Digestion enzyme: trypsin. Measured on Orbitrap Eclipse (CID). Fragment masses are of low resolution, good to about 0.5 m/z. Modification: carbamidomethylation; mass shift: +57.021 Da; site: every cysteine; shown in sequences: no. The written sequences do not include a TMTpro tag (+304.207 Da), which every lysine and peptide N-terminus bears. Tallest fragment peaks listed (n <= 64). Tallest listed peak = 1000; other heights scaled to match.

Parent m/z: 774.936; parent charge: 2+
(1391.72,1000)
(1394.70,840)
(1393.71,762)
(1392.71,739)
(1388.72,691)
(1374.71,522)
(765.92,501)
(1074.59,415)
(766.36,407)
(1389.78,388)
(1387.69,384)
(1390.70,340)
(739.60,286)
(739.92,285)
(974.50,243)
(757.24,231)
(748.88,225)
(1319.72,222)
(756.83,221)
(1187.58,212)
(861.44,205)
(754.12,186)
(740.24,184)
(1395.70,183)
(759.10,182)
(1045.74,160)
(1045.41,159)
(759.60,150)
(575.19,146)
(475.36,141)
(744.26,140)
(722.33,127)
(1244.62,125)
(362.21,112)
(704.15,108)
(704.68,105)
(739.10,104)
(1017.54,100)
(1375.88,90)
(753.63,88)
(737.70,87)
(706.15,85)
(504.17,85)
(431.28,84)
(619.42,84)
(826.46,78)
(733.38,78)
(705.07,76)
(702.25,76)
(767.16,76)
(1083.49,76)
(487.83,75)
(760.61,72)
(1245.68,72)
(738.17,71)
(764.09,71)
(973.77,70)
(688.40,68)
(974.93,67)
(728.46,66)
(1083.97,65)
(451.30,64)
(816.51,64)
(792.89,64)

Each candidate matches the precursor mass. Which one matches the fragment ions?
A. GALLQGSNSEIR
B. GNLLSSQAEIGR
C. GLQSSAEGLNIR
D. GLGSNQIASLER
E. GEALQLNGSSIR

Candidate D, GLGSNQIASLER. b and y ions matched: 6 for A, 5 for B, 5 for C, 16 for D and 3 for E.

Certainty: confident
Peak labels: 362.21: b1 | 475.36: b2 | 504.17: y4 | 575.19: y5 | 619.42: b4 | 688.40: y6 | 733.38: b5 | 765.92: p-H2O²⁺ | 816.51: y7 | 861.44: b6 | 974.50: b7 | 1017.54: y9 | 1074.59: y10 | 1187.58: y11 | 1245.68: b10 | 1374.71: b11 | 1375.88: b11+i